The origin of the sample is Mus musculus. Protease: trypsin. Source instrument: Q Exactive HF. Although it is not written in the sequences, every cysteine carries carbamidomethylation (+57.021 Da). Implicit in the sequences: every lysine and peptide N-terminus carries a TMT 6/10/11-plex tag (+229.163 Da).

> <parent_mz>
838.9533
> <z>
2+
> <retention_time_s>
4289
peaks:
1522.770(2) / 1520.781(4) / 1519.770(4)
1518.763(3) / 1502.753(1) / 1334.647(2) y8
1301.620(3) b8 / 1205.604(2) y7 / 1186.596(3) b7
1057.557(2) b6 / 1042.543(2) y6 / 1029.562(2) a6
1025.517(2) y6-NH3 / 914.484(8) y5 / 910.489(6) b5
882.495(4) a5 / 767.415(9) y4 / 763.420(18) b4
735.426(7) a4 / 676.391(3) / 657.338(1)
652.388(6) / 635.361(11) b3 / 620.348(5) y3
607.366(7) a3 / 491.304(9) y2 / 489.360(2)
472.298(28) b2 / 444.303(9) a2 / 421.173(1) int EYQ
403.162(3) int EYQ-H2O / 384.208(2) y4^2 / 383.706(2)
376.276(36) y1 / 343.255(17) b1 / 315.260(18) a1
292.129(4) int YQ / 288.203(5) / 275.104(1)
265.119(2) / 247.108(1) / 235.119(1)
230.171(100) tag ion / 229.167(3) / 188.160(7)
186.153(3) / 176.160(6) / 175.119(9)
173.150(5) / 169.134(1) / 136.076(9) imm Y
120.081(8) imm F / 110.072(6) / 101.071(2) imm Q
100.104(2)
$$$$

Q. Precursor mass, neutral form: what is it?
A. Applying (m/z − 1.00728) × 2 yields 1675.892 Da.

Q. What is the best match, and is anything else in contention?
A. IEYQFFEDK
Conf.: very high

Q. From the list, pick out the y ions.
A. y1, y2, y3, y4, y5, y6, y7 and y8.

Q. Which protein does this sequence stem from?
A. UDP-glucose:glycoprotein glucosyltransferase 1 (Uggt1, Q6P5E4), residues 964 to 972.

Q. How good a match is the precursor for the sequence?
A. theoretical_mz=838.9504; error=+3.4 ppm.